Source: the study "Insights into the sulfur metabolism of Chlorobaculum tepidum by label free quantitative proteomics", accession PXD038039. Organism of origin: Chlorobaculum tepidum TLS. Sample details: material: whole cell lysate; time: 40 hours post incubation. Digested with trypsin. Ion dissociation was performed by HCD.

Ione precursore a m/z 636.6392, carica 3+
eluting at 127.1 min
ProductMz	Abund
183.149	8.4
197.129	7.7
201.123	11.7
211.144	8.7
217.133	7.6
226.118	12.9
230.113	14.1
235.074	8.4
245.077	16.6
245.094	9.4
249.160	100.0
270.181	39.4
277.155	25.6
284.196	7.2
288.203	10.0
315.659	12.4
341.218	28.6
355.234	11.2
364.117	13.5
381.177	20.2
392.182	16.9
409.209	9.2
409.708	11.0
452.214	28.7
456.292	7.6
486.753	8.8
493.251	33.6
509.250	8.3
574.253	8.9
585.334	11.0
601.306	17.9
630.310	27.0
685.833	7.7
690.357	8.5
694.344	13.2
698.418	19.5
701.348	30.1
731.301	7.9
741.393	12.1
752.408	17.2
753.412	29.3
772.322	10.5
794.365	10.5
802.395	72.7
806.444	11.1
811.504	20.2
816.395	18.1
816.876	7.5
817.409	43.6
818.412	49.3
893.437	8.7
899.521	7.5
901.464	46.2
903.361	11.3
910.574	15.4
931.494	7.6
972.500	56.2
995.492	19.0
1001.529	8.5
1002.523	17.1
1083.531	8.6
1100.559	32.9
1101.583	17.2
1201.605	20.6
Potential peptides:
  YLDEWTQAVTAHGGFGR - confident, 99%
Calculated monoisotopic mass: 1906.8962 Da
From protein: Type III restriction enzyme, res subunit (CT1730, Q8KBQ4)
Organism: Chlorobaculum tepidum
Neutral mass: 1906.896 Da
Order not fixed by the main ion series: Y1-L2, G13-R17
Peak assignments:
493.251  y5
630.310  y6
315.659  y6++
701.348  y7
802.395  y8
901.464  y9
972.500  y10
486.753  y10++
1100.559  y11
1201.605  y12
601.306  y12++
694.344  y13++
277.155  b2
392.182  b3
1083.531  y11-NH3
685.833  y13-NH3++
249.160  a2
201.123  internal-VT
230.113  internal-TQ
245.077  internal-DE
Likely also present: M[Oxidation]SEVLLEALPR (2+, m/z 637.35): b2 235.074, b3 364.117, y4 456.292, y5 585.334, y6 698.418, y7 811.504, y8 910.574, b9 1002.523